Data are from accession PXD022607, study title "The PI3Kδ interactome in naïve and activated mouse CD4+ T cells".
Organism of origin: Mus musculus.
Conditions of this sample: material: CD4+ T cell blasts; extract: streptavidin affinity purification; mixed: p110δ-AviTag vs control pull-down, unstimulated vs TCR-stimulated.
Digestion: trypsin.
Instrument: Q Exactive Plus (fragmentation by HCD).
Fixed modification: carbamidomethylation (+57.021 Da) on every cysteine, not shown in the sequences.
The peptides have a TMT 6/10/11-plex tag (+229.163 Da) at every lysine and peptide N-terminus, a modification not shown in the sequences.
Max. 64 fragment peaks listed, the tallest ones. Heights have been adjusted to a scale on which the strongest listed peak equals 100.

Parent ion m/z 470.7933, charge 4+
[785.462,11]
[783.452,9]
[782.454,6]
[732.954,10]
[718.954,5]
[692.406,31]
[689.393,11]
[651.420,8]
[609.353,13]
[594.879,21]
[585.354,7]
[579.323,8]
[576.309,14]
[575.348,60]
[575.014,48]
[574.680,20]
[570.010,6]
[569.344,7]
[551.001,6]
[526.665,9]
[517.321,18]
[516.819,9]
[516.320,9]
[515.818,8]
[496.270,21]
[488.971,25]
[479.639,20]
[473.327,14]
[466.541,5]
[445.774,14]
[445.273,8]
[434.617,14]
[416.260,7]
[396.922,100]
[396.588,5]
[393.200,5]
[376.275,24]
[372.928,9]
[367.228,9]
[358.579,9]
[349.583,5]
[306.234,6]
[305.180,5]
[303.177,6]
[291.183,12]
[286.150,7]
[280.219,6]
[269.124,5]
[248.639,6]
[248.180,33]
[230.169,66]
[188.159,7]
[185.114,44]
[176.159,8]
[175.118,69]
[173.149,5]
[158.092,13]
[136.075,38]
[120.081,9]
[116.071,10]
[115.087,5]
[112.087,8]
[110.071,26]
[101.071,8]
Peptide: KKEDLYLQR, probability 0.99
Mods: only the fixed ones
Precursor error: -3.1 ppm
Backbone bonds with an ion: 6 of 8
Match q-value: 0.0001
Protein: Structural maintenance of chromosomes protein 4 (Smc4, Q8CG47)
Order taken from the database: K1-E3
Identified fragments:
b4+++ 396.922
y1 175.118
whole tag 230.169
Y immonium 136.075
y5 692.406
b6+++ 488.971
b4++ 594.879
b5+++ 434.617
y1-NH3 158.092
b6++ 732.954
b7+++ 526.665
b3+++ 358.579
b5++ 651.420
y4 579.323
R-NH3 immonium 112.087
Q immonium 101.071
y3 416.260
y2-NH3 286.150
y2 303.177
prec-NH3++++ 466.541